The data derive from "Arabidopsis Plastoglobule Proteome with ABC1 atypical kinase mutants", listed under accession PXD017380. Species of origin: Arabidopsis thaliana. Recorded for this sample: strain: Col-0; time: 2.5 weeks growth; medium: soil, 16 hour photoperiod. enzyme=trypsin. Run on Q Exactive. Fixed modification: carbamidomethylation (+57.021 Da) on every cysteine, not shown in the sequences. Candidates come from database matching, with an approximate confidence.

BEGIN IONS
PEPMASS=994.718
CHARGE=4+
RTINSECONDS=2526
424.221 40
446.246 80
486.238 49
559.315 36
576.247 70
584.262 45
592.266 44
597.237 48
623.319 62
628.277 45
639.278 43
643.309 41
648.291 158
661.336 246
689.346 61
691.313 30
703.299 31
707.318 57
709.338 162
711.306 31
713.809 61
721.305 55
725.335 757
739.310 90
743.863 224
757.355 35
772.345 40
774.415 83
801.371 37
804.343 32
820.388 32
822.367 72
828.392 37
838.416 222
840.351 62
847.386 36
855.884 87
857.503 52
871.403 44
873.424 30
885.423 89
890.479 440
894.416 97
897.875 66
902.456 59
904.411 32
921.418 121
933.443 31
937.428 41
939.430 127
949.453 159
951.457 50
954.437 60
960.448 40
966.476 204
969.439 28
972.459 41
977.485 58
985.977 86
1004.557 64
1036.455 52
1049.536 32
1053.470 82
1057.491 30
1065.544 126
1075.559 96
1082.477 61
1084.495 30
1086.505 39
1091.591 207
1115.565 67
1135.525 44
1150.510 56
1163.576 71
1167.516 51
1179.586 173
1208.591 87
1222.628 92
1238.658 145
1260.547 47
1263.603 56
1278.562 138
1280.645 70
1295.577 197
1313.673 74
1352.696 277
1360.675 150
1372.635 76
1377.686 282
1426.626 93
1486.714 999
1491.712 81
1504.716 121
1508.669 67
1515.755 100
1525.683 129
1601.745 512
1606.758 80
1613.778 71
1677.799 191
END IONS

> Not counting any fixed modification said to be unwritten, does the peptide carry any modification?
Affirmative: oxidation on M19 and oxidation on M33.

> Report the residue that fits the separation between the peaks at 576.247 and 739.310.
Between the peaks lies a gap of 163.063, matching tyrosine (Y), for which the residue mass is 163.063.

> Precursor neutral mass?
That works out to 3974.843 Da: (m/z − 1.00728) × 4.

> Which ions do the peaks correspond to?
- y3, 424.221
- y5, 628.277
- y6, 725.335
- y7, 838.416
- y8, 966.476
- y9, 1065.544
- y10, 1179.586
- y11, 1280.645
- y12, 1377.686
- y12++, 689.346
- y14, 1606.758
- y15, 1677.799
- y33++++, 933.443
- b6, 576.247
- b7, 739.310
- b8, 840.351
- b9, 939.430
- b10, 1053.470
- b11, 1167.516
- b12, 1295.577
- b13, 1426.626
- b14, 1525.683
- y6-CH4SO, 661.336
- y7-CH4SO, 774.415
- y8-NH3, 949.453
- y11-NH3, 1263.603
- b7-H2O, 721.305
- b9-H2O, 921.418
- b14-NH3, 1508.669

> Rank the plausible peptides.
MGGTTQYTVNNQMVNATLM(+15.99)NIADNPTNVQLPGM(+15.99)YNK
Confidence: near certain, 99%
Another precursor seems to contribute: LGTDSYNFSFAQVLSPSR, 2+, precursor 994.99. Ions: y9 1004.557, y10 1091.591, y11 1238.658, y12 1352.696, y13 1515.755